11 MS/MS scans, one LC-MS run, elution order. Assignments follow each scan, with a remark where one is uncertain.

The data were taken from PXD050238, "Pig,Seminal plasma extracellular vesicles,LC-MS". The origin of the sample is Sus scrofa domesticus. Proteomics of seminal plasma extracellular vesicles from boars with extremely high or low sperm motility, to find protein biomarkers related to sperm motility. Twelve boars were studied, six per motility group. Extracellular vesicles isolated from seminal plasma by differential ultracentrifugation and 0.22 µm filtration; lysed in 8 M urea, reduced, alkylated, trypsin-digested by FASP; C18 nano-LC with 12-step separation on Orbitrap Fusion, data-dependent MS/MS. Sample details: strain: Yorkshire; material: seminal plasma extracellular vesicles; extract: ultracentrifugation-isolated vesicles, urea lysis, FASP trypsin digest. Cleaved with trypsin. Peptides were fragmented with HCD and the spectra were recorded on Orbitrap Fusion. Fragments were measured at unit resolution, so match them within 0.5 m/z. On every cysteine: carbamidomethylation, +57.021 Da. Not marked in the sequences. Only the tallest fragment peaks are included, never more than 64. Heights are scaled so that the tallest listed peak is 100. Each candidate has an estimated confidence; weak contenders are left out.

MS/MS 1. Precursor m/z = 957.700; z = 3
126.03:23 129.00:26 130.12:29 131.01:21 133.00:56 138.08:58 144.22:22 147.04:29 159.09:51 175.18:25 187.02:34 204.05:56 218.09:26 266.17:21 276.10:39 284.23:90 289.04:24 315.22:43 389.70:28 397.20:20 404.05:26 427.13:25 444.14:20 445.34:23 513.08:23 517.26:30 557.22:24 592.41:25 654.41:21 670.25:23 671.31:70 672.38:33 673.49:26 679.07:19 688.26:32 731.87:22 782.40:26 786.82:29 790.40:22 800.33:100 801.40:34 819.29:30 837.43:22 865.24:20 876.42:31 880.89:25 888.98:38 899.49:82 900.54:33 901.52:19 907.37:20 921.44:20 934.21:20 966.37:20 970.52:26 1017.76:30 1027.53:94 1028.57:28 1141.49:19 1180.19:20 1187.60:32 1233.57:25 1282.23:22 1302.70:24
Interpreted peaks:
y1-NH3: 130.12
y1: 147.04
b2: 159.09
a3: 218.09
y2-H2O: 266.17
y2: 284.23
y3: 397.20
y4: 557.22
y5-NH3: 654.41
y5: 671.31
y5 13C: 672.38
y17+++: 679.07
b8-H2O: 688.26
y12++: 731.87
y6-H2O: 782.40
y13-H2O++: 786.82
y6: 800.33
y6 13C: 801.40
b9-H2O: 819.29
b9: 837.43
y23+++: 876.42
y15++: 888.98
y7: 899.49
y7 13C: 900.54
b10: 966.37
y8: 970.52
y9: 1027.53
y9 13C: 1028.57
y10: 1187.60
y22++: 1233.57
y11: 1302.70
Candidate sequences:
* TGSCGN[+0.9840]GAMEEGEQCDCGAVENCIHK	fairly high, 90%
Intensity explained: 56%
Observed mass: 2870.078 Da

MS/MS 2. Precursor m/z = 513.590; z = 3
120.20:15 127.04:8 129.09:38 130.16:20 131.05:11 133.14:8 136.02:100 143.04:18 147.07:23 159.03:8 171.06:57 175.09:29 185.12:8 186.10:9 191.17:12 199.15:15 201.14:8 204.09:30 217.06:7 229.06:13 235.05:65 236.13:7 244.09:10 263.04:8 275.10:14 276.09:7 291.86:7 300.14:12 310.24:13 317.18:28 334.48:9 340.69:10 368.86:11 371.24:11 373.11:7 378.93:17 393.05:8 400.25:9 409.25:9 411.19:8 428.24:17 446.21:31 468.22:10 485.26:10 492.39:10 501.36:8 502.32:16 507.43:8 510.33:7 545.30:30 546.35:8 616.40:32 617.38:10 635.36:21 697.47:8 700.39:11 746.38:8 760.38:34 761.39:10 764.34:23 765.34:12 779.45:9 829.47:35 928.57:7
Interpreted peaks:
y1-H2O: 129.09
imm(Y): 136.02
y1: 147.07
y3++: 159.03
y2-H2O or b3++: 186.10
y2: 204.09
y3: 317.18
b3: 371.24
y4-H2O: 428.24
y4: 446.21
b4-NH3: 468.22
b4: 485.26
y5: 545.30
y5 13C: 546.35
y6: 616.40
y6 13C: 617.38
b6: 760.38
b6 13C: 761.39
y7: 779.45
Candidate sequences:
* KLENCN[+0.9840]YAVELGK	medium, 75%
* KIENCN[+0.9840]YAVELGK	very low, 15%
* KLEN[+0.9840]CNYAVELGK	very low, 5%
Observed mass: 1537.748 Da

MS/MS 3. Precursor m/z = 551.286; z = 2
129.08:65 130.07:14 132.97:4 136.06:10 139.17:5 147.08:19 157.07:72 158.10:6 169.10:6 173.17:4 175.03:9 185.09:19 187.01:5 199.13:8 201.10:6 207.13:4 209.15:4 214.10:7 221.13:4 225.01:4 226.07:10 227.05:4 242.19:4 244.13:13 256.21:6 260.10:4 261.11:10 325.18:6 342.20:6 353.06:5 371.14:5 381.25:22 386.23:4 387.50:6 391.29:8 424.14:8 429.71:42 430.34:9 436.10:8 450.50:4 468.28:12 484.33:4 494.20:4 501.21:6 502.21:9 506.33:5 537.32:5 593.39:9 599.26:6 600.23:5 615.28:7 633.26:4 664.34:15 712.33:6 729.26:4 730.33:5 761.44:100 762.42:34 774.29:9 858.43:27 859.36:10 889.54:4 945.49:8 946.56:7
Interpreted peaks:
a2: 129.08
b2-H2O: 139.17
y1: 147.08
b2: 157.07
b3-H2O: 226.07
y2-H2O: 242.19
b3: 244.13
y2: 260.10
y7++: 381.25
y3: 391.29
y8++: 429.71
y4: 506.33
y5: 593.39
y6: 664.34
y7: 761.44
y7 13C: 762.42
y8: 858.43
y8 13C: 859.36
y9: 945.49
Candidate sequences:
* GVSPPASN[+0.9840]MLK	high, 99%
Intensity explained: 62%
Observed mass: 1100.557 Da

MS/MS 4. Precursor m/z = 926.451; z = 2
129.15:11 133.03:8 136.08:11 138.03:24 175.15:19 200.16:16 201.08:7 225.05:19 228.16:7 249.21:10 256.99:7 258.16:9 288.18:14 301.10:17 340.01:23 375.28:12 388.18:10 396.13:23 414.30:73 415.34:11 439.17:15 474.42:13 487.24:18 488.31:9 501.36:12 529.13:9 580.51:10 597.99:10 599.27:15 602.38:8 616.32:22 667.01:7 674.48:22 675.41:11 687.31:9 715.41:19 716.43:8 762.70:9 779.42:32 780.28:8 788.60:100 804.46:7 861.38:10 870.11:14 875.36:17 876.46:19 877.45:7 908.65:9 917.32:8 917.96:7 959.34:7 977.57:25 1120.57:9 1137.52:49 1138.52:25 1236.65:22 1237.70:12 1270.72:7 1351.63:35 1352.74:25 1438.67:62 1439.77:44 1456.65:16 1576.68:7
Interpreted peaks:
imm(Y): 136.08
y1: 175.15
a2: 249.21
y2: 288.18
y3: 375.28
b3-H2O: 396.13
b3: 414.30
b3 13C: 415.34
y4: 474.42
b4: 501.36
b5-NH3: 599.27
b5: 616.32
y6: 674.48
y6 13C: 675.41
a6: 687.31
b6: 715.41
b6 13C: 716.43
y14-H2O++: 779.42
y14++: 788.60
y15++: 870.11
b7: 875.36
y8: 876.46
y8 13C: 877.45
precursor-H2O++: 917.32
b8-NH3: 959.34
y9: 977.57
y10-NH3: 1120.57
y10: 1137.52
y10 13C: 1138.52
y11: 1236.65
y11 13C: 1237.70
y12: 1351.63
y12 13C: 1352.74
y13: 1438.67
y13 13C: 1439.77
Candidate sequences:
* LYHSDVCTSN[+0.9840]TVVSLR	fairly high, 95%
Intensity explained: 72%
Observed mass: 1850.887 Da

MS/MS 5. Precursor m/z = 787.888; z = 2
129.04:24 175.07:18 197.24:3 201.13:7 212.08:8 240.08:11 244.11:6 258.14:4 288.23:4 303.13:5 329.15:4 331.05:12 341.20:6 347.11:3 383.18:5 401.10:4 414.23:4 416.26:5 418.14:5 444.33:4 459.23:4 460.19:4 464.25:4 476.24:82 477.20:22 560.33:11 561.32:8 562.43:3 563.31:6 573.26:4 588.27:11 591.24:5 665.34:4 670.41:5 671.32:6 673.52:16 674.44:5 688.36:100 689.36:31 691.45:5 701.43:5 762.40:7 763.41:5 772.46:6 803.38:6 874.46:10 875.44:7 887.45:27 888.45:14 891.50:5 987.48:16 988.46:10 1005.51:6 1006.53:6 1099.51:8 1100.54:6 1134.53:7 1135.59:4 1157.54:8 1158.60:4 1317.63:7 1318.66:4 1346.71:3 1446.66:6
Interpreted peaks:
y1: 175.07
b2-H2O: 240.08
b2: 258.14
b3-NH3: 401.10
b3: 418.14
y4-NH3: 459.23
y4: 476.24
y4 13C: 477.20
a5: 560.33
y5-H2O: 573.26
b5: 588.27
y5: 591.24
y6-H2O: 670.41
y6-NH3: 671.32
y6: 688.36
y6 13C: 689.36
b6: 701.43
b7: 772.46
y7: 803.38
y8: 874.46
y8 13C: 875.44
b8: 887.45
b8 13C: 888.45
y9: 987.48
y9 13C: 988.46
b10: 1099.51
y11: 1157.54
y11 13C: 1158.60
y12: 1317.63
y12 13C: 1318.66
y13: 1446.66
Candidate sequences:
* KECGILADPN[+0.9840]GPFR	fairly high, 95%
Intensity explained: 69%
Observed mass: 1573.761 Da

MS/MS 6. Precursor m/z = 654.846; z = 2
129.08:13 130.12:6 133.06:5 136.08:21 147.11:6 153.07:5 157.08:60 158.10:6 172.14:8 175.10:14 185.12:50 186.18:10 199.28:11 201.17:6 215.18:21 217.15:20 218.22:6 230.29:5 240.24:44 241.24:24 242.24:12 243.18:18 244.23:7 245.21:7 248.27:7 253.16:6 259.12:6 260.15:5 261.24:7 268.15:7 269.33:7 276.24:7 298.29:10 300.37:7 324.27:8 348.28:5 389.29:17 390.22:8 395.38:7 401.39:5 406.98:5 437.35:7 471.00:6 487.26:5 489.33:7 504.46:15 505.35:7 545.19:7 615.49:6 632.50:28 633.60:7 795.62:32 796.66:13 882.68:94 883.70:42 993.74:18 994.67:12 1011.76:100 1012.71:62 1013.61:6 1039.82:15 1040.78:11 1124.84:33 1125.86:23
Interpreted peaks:
imm(Y): 136.08
a2 or y1-H2O: 157.08
y1: 175.10
b2: 185.12
y2: 276.24
b3: 298.29
y3: 389.29
y4: 504.46
y4 13C: 505.35
y5-NH3: 615.49
y5: 632.50
y5 13C: 633.60
y6: 795.62
y6 13C: 796.66
y7: 882.68
y7 13C: 883.70
y8-H2O: 993.74
y8-H2O 13C: 994.67
y8: 1011.76
y8 13C: 1012.71
y9: 1124.84
y9 13C: 1125.86
Candidate sequences:
* ALIESYQN[+0.9840]LTR	fairly high, 95%
Intensity explained: 63%
Observed mass: 1307.677 Da

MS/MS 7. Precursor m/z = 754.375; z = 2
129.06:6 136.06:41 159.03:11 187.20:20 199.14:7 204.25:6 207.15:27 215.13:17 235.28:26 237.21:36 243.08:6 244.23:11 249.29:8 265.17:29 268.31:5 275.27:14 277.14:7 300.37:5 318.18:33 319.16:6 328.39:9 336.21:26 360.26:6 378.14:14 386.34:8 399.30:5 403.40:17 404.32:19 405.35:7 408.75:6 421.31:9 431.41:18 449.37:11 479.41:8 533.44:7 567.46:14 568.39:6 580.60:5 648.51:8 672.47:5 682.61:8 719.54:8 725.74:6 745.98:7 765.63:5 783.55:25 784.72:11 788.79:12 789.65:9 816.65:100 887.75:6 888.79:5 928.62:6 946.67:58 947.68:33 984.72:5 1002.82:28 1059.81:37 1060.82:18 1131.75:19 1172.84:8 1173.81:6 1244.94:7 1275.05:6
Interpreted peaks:
y2-NH3: 187.20
y2: 204.25
a2: 207.15
b2: 235.28
y3: 275.27
b3-H2O: 318.18
b3: 336.21
y4-H2O: 386.34
y4: 404.32
y4 13C: 405.35
a4: 421.31
b4-H2O: 431.41
b4: 449.37
y5: 567.46
y5 13C: 568.39
y6: 682.61
b6: 725.74
y7-H2O: 765.63
y7: 783.55
y7 13C: 784.72
y8-H2O: 928.62
y8: 946.67
y8 13C: 947.68
y9: 1059.81
y9 13C: 1060.82
y10: 1172.84
y10 13C: 1173.81
Candidate sequences:
* YATLIYTN[+0.9840]YEAGK	high, 98%
Intensity explained: 48%
Observed mass: 1506.735 Da

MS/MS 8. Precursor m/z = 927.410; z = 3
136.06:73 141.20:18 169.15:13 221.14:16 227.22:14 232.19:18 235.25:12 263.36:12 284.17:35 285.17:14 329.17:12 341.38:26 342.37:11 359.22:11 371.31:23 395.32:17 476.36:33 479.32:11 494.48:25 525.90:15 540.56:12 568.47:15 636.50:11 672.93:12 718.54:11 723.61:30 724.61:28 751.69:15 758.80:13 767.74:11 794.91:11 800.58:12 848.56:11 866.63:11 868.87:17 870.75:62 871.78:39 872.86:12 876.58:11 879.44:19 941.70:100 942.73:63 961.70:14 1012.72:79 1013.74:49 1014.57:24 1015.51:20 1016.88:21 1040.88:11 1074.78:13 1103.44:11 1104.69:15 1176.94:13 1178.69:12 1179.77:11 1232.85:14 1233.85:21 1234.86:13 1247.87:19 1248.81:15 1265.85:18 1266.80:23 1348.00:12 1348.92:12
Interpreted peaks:
imm(Y): 136.06
y2: 232.19
y3: 395.32
y4-H2O: 476.36
y4: 494.48
b5: 568.47
y6: 723.61
y14++: 758.80
y7: 870.75
y7 13C: 871.78
y8: 941.70
y8 13C: 942.73
y9: 1012.72
y9 13C: 1013.74
b11: 1178.69
b11 13C: 1179.77
y11: 1232.85
b12: 1265.85
y12: 1348.00
y12 13C: 1348.92
Candidate sequences:
* LSTEHSSGSEYSPADGYAAFNN[+0.9840]VYGR	medium, 75%
* LSTEHSSGSEYSPADGYAAFN[+0.9840]NVYGR	very low, 25%
Positional isomers that this scan does not fully resolve.
Observed mass: 2779.208 Da

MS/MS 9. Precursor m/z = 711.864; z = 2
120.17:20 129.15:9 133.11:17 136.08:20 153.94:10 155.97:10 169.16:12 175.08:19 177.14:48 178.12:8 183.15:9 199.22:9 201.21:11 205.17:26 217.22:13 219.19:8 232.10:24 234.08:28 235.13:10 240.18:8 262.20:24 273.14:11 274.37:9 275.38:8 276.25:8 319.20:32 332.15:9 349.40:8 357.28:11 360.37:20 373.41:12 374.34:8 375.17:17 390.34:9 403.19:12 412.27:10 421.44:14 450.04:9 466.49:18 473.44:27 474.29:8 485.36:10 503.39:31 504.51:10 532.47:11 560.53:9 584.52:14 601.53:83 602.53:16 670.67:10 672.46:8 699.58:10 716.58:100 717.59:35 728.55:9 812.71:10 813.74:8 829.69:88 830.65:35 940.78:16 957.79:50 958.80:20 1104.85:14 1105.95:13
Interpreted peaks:
imm(F): 120.17
y1: 175.08
a2: 177.14
b2: 205.17
y2: 232.10
b3: 319.20
y3: 360.37
b4: 466.49
y4: 473.44
y4 13C: 474.29
y5-NH3: 584.52
y5: 601.53
y5 13C: 602.53
y6-NH3: 699.58
y6: 716.58
y6 13C: 717.59
y7: 829.69
y7 13C: 830.65
y8: 957.79
y8 13C: 958.80
y9: 1104.85
Candidate sequences:
* GFNFQLN[+0.9840]QLQGR	fairly high, 85%
* GFNFQLNQ[+0.9840]LQGR	very low, 10%
Positional isomers that this scan does not fully resolve.
Intensity explained: 58%
Observed mass: 1421.713 Da

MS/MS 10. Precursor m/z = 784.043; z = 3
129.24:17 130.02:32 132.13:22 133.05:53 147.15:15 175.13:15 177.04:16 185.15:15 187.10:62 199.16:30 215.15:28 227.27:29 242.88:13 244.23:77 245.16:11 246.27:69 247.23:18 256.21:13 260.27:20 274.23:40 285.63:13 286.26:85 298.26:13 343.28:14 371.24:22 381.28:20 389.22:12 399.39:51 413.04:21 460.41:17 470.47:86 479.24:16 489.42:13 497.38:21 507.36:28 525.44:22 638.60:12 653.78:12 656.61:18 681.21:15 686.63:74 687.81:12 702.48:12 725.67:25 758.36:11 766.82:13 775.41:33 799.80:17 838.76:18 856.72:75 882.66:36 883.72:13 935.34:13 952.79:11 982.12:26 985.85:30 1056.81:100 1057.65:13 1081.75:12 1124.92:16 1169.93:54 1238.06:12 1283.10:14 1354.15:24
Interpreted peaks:
y1-H2O: 129.24
y1: 147.15
y3++: 187.10
y2-NH3: 227.27
y2: 244.23
a2: 246.27
b2-H2O: 256.21
b2: 274.23
b3-NH3: 371.24
y4: 470.47
y6: 656.61
b12-H2O++: 725.67
b14-H2O++: 838.76
y8: 882.66
y8 13C: 883.72
Candidate sequences:
* SWNPFEDVHILEPEADPEPK with an M+1 precursor	high, 98%
Intensity explained: 31%
Observed mass: 2349.107 Da (M+1 peak)

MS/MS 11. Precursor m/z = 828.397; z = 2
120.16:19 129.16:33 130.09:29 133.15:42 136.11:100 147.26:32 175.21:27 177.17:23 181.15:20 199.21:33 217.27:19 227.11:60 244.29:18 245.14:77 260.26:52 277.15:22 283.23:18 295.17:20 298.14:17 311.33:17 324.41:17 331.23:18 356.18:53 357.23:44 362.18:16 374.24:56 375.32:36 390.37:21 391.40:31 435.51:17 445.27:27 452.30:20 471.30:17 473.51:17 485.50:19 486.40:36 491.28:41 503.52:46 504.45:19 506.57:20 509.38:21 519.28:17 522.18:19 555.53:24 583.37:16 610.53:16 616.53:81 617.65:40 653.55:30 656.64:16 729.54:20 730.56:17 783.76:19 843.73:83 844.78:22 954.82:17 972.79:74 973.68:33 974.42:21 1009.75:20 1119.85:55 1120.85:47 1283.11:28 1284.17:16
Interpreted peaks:
imm(F): 120.16
y1-H2O: 129.16
imm(Y): 136.11
y1: 147.26
a2: 217.27
b2-H2O: 227.11
b2: 245.14
y2: 260.26
b3-H2O: 356.18
b3: 374.24
y4-H2O: 485.50
y4: 503.52
y4 13C: 504.45
a4: 509.38
b4-H2O: 519.28
y5: 616.53
y5 13C: 617.65
y6: 729.54
y7: 843.73
y7 13C: 844.78
y8: 972.79
y8 13C: 973.68
y9: 1119.85
y9 13C: 1120.85
Candidate sequences:
* EDEYFENIIQN[+0.9840]LK	high, 99%
Intensity explained: 54%
Observed mass: 1654.779 Da